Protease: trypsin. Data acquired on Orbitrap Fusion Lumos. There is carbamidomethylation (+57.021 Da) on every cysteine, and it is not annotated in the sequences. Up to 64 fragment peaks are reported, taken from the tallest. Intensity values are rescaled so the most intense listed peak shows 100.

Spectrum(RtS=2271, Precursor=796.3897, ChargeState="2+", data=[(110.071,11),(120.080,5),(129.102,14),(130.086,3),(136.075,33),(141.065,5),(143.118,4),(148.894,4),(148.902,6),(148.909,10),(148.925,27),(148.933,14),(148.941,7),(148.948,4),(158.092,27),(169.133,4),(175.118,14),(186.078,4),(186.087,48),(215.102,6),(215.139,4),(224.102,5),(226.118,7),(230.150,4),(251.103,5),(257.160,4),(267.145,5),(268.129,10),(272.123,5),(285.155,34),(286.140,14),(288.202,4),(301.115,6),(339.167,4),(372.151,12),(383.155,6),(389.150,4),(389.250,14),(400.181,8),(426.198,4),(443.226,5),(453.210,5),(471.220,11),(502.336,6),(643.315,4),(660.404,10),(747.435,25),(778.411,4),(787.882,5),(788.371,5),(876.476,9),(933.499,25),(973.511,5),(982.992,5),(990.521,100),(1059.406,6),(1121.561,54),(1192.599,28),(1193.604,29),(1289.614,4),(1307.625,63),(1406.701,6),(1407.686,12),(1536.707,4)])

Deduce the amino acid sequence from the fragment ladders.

The 2+ precursor ion, m/z 796.3897, has neutral mass 1590.765 Da.

From a start of water plus a proton (19.018), the y ions read from the C-terminal end:
y1 175.118: +156.100 = R
y2 288.202: +113.084 = L/I
y3 389.250: +101.048 = T
y4 502.336: +113.086 = L/I
y6 660.404: +158.068 = a gap (could be A + S, or G + T, in either order)
y7 747.435: +87.031 = S
y8 876.476: +129.041 = E
y9 933.499: +57.023 = G
y10 990.521: +57.022 = G
y11 1121.561: +131.040 = M
y12 1192.599: +71.038 = A
y13 1307.625: +115.026 = D
y14 1406.701: +99.076 = V
Subtract the last y ion from the whole peptide (MH+): 185.07 = a gap (could be A + N, or G + Q, in either order)

Starting from a proton (1.007), the b series reads from the N-terminus:
b2 186.087: +185.080 = a gap (could be A + N, or G + Q, in either order)
b3 285.155: +99.068 = V
b4 400.181: +115.026 = D
b5 471.220: +71.039 = A

Putting the steps together: [185.080]VDAMGGES[158.068]LTLR. This is not a full sequence. Any L could be I.

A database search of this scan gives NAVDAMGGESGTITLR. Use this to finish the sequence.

185.080: NA, 185.080 by calculation
158.068: GT, 158.069 by calculation
Its calculated mass is 1590.767 Da, and the precursor gives 1590.765.

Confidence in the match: secure, 99%
Fragment ions:
990.52 → y10
1307.63 → y13
1121.56 → y11
186.09 → b2
285.16 → b3
1193.60 → y12 13C
1192.60 → y12
158.09 → a2
933.50 → y9
747.44 → y7
389.25 → y3
175.12 → y1
286.14 → int AVD
471.22 → b5
660.40 → y6
268.13 → b3-NH3
876.48 → y8
400.18 → b4
502.34 → y4
215.10 → int VD
1406.70 → y14
383.16 → b4-NH3
787.88 → precursor-NH3++
453.21 → b5-H2O
443.23 → a5
267.15 → b3-H2O
1289.61 → y13-H2O
288.20 → y2
215.14 → int TI
257.16 → a3